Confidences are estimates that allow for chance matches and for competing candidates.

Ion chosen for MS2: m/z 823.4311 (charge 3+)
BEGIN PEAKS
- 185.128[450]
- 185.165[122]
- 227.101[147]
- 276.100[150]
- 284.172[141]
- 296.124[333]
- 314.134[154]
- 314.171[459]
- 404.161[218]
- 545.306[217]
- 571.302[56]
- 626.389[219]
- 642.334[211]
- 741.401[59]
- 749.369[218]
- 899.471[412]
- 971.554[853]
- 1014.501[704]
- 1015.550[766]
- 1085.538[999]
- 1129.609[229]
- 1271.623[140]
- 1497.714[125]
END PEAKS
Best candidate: AIEIKAPTFPESVADGTVATWHK
Posterior probability: 99%
Formula: C113H174N28O34
Theoretical neutral mass: 2467.2747 Da
Mass error: -1.3 ppm
Bonds covered: 12 of 22
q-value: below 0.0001
Source protein: Dihydrolipoyllysine-residue succinyltransferase component of 2-oxoglutarate dehydrogenase complex (sucB, Q88FB0)
Taxon: Pseudomonas putida
Measured neutral mass: 2467.271 Da
Order taken from the database: A1-I2, I4-A6, P7-F9, P10-E11, S12-V13, G16-T17, T20-W21, H22-K23
Peaks accounted for: 1085.538 y(10); 971.554 b(9); 1014.501 y(9); 314.171 b(3); 185.128 b(2); 899.471 y(8); 296.124 PES-H2O internal; 626.389 b(6); 749.369 y(14)++; 642.334 y(5); 314.134 PES internal; 227.101 PE internal; 284.172 y(2); 1271.623 y(12); 1497.714 y(14); 741.401 y(6); 571.302 y(4)

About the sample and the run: Taxon: Pseudomonas putida KT2440. Proteolysis was carried out with trypsin. The data come from LTQ Orbitrap XL.